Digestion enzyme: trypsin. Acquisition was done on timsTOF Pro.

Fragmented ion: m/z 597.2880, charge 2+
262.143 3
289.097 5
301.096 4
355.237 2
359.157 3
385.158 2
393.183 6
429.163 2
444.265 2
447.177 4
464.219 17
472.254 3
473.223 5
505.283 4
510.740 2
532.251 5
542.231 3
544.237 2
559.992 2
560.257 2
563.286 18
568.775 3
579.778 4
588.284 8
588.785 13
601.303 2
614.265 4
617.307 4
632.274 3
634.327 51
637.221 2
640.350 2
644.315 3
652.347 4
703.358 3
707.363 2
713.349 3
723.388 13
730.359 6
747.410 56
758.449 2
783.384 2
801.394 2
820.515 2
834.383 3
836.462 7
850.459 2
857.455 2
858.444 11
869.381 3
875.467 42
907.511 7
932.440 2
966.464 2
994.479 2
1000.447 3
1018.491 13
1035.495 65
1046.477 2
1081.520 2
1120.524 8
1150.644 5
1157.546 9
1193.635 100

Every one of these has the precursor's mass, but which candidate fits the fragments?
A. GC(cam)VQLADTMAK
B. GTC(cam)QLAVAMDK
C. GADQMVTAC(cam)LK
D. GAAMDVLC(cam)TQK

B. b and y ions matched in the spectrum: 1 for A, 13 for B, 1 for C and 2 for D.

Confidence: 99%
Labelled peaks:
* 262.143 = y2
* 289.097 = int(C(cam)Q)
* 301.096 = b3-H2O
* 355.237 = int(LAVA)
* 393.183 = y3
* 429.163 = b4-H2O
* 464.219 = y4
* 473.223 = int(C(cam)QLA)
* 542.231 = b5-H2O
* 560.257 = b5
* 563.286 = y5
* 568.775 = y10(2+)
* 588.284 = precursor-H2O(2+)
* 614.265 = b6-NH3
* 617.307 = y6-NH3
* 634.327 = y6
* 730.359 = b7
* 747.410 = y7
* 783.384 = b8-H2O
* 801.394 = b8
* 857.455 = y8-H2O
* 858.444 = y8-NH3
* 875.467 = y8
* 932.440 = b9
* 1035.495 = y9